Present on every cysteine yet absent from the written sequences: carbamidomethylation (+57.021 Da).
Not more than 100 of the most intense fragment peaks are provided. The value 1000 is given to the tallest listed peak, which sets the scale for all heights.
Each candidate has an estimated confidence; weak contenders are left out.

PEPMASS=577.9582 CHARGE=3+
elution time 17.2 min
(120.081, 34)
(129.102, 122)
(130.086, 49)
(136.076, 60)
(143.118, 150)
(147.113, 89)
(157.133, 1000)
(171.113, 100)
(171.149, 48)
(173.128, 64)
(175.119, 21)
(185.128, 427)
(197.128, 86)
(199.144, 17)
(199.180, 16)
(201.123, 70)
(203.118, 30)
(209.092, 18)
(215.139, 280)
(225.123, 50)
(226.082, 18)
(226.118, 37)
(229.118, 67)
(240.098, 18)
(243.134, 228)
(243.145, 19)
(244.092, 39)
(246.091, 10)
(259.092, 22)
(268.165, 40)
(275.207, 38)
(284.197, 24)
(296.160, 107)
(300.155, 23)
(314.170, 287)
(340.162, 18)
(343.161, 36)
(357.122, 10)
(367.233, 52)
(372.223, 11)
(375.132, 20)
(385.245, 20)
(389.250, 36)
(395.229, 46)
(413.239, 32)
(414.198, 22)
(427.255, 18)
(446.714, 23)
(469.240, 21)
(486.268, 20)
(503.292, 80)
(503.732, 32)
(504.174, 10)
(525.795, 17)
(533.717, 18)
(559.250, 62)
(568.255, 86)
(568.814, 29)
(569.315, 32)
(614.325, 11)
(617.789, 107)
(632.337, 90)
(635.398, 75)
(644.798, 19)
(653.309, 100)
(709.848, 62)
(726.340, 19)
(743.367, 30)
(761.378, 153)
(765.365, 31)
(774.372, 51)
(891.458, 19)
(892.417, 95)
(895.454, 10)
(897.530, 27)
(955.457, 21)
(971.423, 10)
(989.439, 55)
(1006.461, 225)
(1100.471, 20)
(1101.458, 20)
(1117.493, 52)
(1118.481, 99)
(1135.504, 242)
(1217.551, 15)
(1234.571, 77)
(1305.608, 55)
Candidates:
- AIELAVENMEENNKK 99%
Mods: none
Chemical formula: C72H122N20O27S
Error: +1.1 ppm
Protein: Cysteine desulfurase IscS (iscS, A3DDC6)
Position in protein: 252-266
Species: Acetivibrio thermocellus
Observed mass: 1730.853 Da
Order not shown by the fragments: A1-I2
Fragment matches:
- 147.113: y1
- 275.207: y2
- 389.250: y3
- 503.292: y4
- 632.337: y5
- 761.378: y6
- 892.417: y7
- 446.714: y7++
- 1006.461: y8
- 503.732: y8++
- 1135.504: y9
- 568.255: y9++
- 1234.571: y10
- 617.789: y10++
- 1305.608: y11
- 653.309: y11++
- 709.848: y12++
- 774.372: y13++
- 185.128: b2
- 314.170: b3
- 427.255: b4
- 129.102: y1-H2O
- 130.086: y1-NH3
- 372.223: y3-NH3
- 486.268: y4-NH3
- 614.325: y5-H2O
- 743.367: y6-H2O
- 989.439: y8-NH3
- 1117.493: y9-H2O
- 1118.481: y9-NH3
- 559.250: y9-H2O++
- 1217.551: y10-NH3
- 644.798: y11-NH3++
- 765.365: y13-H2O++
- 296.160: b3-H2O
- 157.133: a2
- 143.118: int(AV-CO)
- 171.113: int(AV)
- 201.123: int(VE-CO)
- 215.139: int(IE-CO)
- 225.123: int(IE-H2O)
- 226.082: int(EN-H2O)
- 229.118: int(VE)
- 243.134: int(IE)
- 243.145: int(NK)
- 244.092: int(EN)
- 246.091: int(NM)
- 259.092: int(EE)
- 284.197: int(LAV)
- 300.155: int(AVE)
- 343.161: int(VEN)
- 357.122: int(ENM-H2O)
- 375.132: int(ENM)
- 413.239: int(ELAV)
- 414.198: int(AVEN)
- 504.174: int(ENME)

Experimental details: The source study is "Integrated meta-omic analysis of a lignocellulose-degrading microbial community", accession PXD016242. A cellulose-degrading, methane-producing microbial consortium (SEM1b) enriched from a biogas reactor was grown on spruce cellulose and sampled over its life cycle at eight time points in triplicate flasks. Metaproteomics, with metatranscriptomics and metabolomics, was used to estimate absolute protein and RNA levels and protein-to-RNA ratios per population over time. Experimental condition: organism: SEM1b microbial consortium (Ruminiclostridium thermocellum, Coprothermobacter proteolyticus, Methanothermobacter thermautotrophicus and others); material: cells from culture; medium: spruce cellulose medium; time: 13 h. The protease used was trypsin. The mass spectrometer used was Q Exactive, with HCD as the fragmentation method.